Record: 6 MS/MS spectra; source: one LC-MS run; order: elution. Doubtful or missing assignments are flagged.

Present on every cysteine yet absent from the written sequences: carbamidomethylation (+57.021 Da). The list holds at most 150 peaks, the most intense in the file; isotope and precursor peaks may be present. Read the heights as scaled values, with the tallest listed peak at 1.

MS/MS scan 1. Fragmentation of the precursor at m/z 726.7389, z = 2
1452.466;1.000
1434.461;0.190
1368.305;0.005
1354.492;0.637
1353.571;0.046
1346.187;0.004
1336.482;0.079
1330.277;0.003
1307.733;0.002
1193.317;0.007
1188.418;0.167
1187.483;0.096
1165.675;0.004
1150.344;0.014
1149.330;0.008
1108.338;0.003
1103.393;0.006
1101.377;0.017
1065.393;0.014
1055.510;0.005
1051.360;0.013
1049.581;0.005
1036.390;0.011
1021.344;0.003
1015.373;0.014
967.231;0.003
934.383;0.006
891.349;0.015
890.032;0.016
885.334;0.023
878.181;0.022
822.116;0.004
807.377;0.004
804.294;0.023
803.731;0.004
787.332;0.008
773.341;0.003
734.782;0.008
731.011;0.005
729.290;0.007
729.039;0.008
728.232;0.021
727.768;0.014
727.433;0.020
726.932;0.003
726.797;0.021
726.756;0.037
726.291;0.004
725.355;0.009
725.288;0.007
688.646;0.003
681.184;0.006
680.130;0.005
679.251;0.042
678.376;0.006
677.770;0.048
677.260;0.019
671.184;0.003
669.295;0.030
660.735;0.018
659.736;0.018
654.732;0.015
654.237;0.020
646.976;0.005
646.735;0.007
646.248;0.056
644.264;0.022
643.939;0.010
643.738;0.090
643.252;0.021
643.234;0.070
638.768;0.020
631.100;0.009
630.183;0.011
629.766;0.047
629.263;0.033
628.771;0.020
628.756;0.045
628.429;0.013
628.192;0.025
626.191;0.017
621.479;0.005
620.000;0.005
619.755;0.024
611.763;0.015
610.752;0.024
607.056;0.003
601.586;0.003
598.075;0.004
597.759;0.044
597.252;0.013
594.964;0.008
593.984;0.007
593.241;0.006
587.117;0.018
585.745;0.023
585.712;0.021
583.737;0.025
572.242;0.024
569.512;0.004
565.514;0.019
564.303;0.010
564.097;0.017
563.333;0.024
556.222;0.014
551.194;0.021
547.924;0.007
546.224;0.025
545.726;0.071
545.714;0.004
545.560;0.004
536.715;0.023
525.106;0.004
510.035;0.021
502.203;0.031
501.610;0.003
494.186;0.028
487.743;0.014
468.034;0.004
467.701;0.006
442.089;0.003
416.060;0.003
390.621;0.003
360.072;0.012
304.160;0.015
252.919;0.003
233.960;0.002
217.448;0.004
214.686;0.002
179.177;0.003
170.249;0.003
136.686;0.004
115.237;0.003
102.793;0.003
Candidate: S[+79.9663]PSS[+79.9663]EDDRDER [fairly confident]
Modified residues: phosphorylation on S1 and phosphorylation on S4 | Bond coverage: 6 of 10 | Stretches of unproven order: E5-D7, R8-D9, E10-R11
What each peak is:
| m/z | ion |
|---|---|
| 304.160 | y2 |
| 934.383 | y7 |
| 1101.377 | y8 |
| 551.194 | y8^2 |
| 1188.418 | y9 |
| 643.234 | y10^2 |
| 878.181 | b7 |
| 787.332 | y6-H2O |
| 502.203 | y8-H3PO4^2 |
| 545.726 | y9-H3PO4^2 |
| 1187.483 | y10-H3PO4 |
| 1452.466 | precursor |
| 546.224 | y9-H3PO4^2 iso1 |
| 643.738 | y10^2 iso1 |

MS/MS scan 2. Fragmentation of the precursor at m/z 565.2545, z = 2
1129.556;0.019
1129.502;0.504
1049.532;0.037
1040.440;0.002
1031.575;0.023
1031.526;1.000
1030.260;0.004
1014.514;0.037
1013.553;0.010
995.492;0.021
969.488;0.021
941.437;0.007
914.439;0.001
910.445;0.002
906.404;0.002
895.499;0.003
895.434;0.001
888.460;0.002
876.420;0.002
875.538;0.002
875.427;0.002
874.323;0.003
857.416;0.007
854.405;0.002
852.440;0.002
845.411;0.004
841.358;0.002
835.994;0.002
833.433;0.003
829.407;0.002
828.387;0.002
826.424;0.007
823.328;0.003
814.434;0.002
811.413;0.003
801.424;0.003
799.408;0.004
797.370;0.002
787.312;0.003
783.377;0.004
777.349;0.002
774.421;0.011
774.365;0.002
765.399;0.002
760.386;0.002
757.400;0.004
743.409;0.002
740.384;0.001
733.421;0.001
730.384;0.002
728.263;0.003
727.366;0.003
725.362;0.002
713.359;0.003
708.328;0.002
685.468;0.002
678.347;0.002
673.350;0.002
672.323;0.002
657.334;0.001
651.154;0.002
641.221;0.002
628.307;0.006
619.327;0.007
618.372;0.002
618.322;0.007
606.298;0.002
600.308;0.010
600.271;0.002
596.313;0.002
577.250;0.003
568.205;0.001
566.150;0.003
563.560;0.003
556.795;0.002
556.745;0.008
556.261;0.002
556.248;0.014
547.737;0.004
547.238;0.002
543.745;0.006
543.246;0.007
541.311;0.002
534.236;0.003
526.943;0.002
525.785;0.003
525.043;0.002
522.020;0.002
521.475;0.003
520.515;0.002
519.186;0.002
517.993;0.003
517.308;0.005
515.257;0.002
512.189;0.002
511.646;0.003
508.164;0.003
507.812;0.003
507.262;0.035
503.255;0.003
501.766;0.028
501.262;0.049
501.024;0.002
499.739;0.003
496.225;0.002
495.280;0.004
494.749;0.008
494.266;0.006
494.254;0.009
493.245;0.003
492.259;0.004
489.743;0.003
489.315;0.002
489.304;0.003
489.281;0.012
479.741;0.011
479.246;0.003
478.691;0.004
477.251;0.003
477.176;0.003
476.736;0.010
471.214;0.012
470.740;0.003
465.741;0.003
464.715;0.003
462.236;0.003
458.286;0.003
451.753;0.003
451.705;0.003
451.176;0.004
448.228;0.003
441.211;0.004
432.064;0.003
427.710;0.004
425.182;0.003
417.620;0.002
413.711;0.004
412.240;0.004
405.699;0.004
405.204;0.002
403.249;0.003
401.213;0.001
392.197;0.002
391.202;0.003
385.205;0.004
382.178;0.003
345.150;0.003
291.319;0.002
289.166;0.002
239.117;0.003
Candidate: TSS[+79.9663]RESLNR [leaning] or TS[+79.9663]SRESLNR [doubtful] or T[+79.9663]SSRESLNR [doubtful]
The fragments leave the site open.
What each peak is, assuming the first:
| m/z | ion |
|---|---|
| 289.166 | y2 |
| 489.281 | y4 |
| 618.322 | y5 |
| 774.421 | y6 |
| 941.437 | y7 |
| 471.214 | y7^2 |
| 512.189 | b4 |
| 641.221 | b5 |
| 728.263 | b6 |
| 841.358 | b7 |
| 600.308 | y5-H2O |
| 757.400 | y6-NH3 |
| 465.741 | y8-H3PO4^2 |
| 543.246 | b5-H3PO4 |
| 823.328 | b7-H2O |
| 857.416 | b8-H3PO4 |
| 556.248 | precursor-H2O^2 |
| 1129.502 | precursor |
| 556.745 | precursor-H2O^2 iso1 |

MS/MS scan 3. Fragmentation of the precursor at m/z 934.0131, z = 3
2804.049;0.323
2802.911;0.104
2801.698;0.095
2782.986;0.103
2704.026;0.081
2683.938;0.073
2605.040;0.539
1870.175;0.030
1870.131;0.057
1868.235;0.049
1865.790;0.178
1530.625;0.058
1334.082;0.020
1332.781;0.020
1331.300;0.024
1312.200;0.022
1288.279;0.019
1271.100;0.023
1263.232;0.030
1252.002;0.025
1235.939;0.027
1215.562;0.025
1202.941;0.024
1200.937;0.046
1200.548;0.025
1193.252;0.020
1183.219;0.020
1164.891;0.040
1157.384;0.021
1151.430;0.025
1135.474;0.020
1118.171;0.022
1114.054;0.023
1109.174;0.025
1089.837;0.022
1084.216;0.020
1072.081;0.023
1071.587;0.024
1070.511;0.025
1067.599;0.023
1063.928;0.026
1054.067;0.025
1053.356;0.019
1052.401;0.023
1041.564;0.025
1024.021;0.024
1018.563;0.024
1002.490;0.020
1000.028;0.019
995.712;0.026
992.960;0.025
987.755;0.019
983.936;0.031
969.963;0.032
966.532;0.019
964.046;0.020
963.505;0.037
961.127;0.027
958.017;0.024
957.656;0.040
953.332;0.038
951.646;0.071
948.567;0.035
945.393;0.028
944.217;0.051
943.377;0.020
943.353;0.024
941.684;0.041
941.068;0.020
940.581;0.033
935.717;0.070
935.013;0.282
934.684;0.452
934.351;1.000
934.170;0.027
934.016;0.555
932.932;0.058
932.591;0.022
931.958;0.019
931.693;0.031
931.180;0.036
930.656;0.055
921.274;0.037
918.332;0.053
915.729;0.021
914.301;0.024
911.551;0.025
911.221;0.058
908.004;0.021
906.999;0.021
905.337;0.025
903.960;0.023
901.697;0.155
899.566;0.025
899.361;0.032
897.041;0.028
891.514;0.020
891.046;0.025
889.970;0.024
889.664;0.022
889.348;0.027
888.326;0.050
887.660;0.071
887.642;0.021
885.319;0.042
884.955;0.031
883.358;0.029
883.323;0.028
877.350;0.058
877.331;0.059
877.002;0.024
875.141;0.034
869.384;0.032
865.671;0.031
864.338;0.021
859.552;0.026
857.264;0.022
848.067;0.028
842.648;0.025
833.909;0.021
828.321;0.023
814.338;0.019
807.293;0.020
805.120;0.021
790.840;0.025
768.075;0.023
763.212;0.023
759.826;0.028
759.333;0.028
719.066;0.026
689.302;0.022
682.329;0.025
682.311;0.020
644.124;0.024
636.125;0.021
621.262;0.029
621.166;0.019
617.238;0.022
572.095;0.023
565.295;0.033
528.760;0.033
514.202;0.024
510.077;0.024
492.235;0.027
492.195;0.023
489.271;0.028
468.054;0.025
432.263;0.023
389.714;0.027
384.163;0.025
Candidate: NNTAAETEDDES[+79.9663]DGEDRGGGTS[+79.9663]GSLR [doubtful] or NNTAAETEDDESDGEDRGGGT[+79.9663]S[+79.9663]GSLR [doubtful] or NNTAAET[+79.9663]EDDESDGEDRGGGTS[+79.9663]GSLR [doubtful] or NNTAAETEDDESDGEDRGGGT[+79.9663]SGS[+79.9663]LR [doubtful]
The fragments leave the site open.
What each peak is, assuming the first:
| m/z | ion |
|---|---|
| 432.263 | y4 |
| 814.338 | y8 |
| 1164.891 | y21^2 |
| 1235.939 | y23^2 |
| 1151.430 | y22-H3PO4^2 |
| 1052.401 | b21-H3PO4^2 |
| 934.016 | precursor^3 |
| 934.351 | precursor^3 iso1 |
| 934.684 | precursor^3 iso2 |
| 935.013 | precursor^3 iso3 |

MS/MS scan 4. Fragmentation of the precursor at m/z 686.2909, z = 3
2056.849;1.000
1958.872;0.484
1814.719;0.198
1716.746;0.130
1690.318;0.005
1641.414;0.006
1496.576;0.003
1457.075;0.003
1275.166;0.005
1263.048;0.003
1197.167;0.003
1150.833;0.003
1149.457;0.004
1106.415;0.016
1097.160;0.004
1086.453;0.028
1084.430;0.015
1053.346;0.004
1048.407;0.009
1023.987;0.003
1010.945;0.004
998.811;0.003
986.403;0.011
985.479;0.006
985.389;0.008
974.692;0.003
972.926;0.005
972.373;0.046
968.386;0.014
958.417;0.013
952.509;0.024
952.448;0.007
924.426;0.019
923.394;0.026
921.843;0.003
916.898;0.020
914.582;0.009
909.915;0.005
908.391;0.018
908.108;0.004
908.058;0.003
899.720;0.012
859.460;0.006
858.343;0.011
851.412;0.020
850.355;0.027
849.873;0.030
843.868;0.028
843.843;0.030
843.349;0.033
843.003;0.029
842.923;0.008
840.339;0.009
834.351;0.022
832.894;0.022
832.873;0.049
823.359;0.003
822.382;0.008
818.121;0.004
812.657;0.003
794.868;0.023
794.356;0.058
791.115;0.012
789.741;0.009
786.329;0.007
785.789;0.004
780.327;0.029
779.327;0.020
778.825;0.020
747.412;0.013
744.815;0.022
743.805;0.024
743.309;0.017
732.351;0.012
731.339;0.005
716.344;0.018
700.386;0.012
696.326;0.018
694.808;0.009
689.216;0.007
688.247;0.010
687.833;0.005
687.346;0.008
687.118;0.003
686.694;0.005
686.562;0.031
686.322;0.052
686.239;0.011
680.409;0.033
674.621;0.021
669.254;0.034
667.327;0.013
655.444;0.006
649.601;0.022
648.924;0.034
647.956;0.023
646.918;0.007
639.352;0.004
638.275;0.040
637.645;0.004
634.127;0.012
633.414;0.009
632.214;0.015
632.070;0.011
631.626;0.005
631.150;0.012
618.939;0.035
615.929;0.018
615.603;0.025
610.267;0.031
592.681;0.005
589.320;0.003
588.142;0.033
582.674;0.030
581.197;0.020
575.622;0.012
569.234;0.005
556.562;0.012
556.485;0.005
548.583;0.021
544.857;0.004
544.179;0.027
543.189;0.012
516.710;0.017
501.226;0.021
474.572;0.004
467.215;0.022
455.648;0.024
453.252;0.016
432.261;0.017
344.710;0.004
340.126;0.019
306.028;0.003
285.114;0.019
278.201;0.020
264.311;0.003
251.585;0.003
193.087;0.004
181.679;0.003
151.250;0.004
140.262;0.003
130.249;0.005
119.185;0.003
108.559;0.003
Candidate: LEEEALHEYREDS[+79.9663]NDK [fairly confident]
Modified residues: phosphorylation on S13 | Bond coverage: 7 of 15 | Stretches of unproven order: L6-E8, Y9-D12, S13-K16
What each peak is:
| m/z | ion |
|---|---|
| 543.189 | y4 |
| 1106.415 | y8 |
| 743.309 | y11^2 |
| 778.825 | y12^2 |
| 843.349 | y13^2 |
| 1814.719 | y14 |
| 972.373 | y15^2 |
| 501.226 | b4 |
| 794.356 | y13-H3PO4^2 |
| 834.351 | y13-H2O^2 |
| 1716.746 | y14-H3PO4 |
| 923.394 | y15-H3PO4^2 |
| 667.327 | b6-H2O |
| 467.215 | b8-H2O^2 |
| 2056.849 | precursor |
| 743.805 | y11^2 iso1 |
| 779.327 | y12^2 iso1 |

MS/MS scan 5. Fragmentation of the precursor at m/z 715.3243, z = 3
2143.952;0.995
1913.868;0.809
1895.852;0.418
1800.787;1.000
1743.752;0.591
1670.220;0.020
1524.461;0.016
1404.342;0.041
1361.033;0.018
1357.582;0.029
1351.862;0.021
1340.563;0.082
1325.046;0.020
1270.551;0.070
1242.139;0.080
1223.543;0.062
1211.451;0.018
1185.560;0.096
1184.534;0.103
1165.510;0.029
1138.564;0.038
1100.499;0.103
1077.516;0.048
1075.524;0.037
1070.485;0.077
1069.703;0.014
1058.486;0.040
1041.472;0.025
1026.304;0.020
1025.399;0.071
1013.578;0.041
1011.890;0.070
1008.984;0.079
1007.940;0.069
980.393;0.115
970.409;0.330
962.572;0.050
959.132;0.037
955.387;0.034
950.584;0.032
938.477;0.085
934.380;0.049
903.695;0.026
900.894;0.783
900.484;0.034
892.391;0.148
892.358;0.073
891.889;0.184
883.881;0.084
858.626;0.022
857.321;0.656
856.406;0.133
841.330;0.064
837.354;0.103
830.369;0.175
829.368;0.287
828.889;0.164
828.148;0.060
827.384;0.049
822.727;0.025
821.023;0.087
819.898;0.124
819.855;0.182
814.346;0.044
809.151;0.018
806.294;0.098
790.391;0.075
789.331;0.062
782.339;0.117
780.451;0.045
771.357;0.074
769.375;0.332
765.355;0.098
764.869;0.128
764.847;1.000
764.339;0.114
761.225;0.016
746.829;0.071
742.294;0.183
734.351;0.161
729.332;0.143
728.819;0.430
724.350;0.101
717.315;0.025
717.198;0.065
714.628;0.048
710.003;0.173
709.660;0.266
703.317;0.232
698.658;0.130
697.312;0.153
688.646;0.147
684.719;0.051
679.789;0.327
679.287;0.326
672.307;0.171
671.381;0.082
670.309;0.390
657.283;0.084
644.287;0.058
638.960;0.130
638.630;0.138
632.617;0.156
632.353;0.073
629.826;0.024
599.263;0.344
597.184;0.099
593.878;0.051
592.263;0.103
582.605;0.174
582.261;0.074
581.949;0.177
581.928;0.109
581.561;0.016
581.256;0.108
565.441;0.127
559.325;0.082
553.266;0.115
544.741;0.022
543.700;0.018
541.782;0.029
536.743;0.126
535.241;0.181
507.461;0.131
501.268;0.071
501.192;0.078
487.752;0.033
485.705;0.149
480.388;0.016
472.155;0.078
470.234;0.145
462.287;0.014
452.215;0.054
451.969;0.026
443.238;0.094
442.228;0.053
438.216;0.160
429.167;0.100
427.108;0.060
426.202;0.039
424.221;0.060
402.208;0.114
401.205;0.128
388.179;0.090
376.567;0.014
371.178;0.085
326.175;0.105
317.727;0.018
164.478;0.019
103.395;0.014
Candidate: ETLGSEAVSSNVIDY[+79.9663]GHASK [confident]
Modified residues: phosphorylation on Y15 | Bond coverage: 13 of 19 | Stretches of unproven order: S5-E6, Y15-K20
What each peak is:
| m/z | ion |
|---|---|
| 742.294 | y6 |
| 857.321 | y7 |
| 429.167 | y7^2 |
| 970.409 | y8 |
| 485.705 | y8^2 |
| 535.241 | y9^2 |
| 592.263 | y10^2 |
| 1270.551 | y11 |
| 1357.582 | y12 |
| 679.287 | y12^2 |
| 728.819 | y13^2 |
| 764.339 | y14^2 |
| 1743.752 | y16 |
| 1800.787 | y17 |
| 900.894 | y17^2 |
| 1913.868 | y18 |
| 638.630 | y18^3 |
| 672.307 | y19^3 |
| 401.205 | b4 |
| 1165.510 | y10-H2O |
| 1340.563 | y12-NH3 |
| 819.855 | y15-H2O^2 |
| 891.889 | y17-H2O^2 |
| 1895.852 | y18-H2O |
| 326.175 | b3-H2O |
| 470.234 | b5-H2O |
| 599.263 | b6-H2O |
| 670.309 | b7-H2O |
| 769.375 | b8-H2O |
| 856.406 | b9-H2O |
| 1058.486 | b11-NH3 |
| 709.660 | precursor-NH3^3 |
| 2143.952 | precursor |
| 442.228 | int(NVID) |
| 638.960 | y18^3 iso1 |
| 679.789 | y12^2 iso1 |
| 892.391 | y17-H2O^2 iso1 |

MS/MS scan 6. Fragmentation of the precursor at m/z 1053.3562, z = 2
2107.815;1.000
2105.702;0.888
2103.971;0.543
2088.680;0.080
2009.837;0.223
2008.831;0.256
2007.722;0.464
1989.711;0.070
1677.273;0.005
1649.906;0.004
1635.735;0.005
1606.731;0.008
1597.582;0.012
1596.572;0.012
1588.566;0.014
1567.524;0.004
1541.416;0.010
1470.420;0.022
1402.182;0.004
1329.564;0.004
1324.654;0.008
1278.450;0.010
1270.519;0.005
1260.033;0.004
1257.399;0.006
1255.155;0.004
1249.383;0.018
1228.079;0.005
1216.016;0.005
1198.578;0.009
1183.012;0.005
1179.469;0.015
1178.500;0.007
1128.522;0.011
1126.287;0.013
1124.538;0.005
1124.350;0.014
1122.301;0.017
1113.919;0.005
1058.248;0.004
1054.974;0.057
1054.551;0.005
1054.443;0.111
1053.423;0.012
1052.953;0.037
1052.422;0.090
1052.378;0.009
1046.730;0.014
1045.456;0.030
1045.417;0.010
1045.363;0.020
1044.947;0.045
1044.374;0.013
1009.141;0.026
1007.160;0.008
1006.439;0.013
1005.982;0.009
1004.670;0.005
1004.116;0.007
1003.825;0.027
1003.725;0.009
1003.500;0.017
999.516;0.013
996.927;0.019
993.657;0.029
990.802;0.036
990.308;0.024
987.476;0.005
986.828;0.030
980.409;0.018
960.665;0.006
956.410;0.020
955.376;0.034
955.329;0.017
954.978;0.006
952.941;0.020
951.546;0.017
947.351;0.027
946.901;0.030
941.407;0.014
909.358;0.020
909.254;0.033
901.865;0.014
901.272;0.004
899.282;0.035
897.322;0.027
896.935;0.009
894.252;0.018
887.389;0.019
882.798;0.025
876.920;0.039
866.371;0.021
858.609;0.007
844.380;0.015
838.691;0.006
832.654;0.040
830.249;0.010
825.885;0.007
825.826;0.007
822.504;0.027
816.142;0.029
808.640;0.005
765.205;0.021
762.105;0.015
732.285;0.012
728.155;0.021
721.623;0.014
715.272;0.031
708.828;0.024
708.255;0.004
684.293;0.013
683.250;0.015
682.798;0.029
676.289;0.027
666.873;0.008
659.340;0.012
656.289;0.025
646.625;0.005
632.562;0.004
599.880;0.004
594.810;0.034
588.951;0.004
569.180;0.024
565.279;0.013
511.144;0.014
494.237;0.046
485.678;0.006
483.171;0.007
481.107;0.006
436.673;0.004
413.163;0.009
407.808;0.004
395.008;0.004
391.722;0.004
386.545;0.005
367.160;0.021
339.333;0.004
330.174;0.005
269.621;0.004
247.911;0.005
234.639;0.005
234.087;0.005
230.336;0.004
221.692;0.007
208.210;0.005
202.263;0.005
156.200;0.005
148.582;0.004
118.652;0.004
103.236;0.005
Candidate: VDS[+79.9663]EGDFS[+79.9663]ENDDAAGDFR [fairly confident]
Modified residues: phosphorylation on S3 and phosphorylation on S8 | Bond coverage: 8 of 17 | Stretches of unproven order: D2-E4, G5-F7, S8-E9, G15-R18
What each peak is:
| m/z | ion |
|---|---|
| 494.237 | y4 |
| 565.279 | y5 |
| 866.371 | y8 |
| 980.409 | y9 |
| 1003.825 | y17^2 |
| 511.144 | b4 |
| 830.249 | b7 |
| 1126.287 | b9 |
| 1470.420 | b12 |
| 1541.416 | b13 |
| 897.322 | y16-H3PO4^2 |
| 413.163 | b4-H3PO4 |
| 732.285 | b7-H3PO4 |
| 899.282 | b8-H3PO4 |
| 1257.399 | b11-H3PO4 |
| 2105.702 | precursor |

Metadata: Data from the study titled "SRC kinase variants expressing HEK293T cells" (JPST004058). The sample was obtained from Homo sapiens. Enzyme used for proteolysis: trypsin.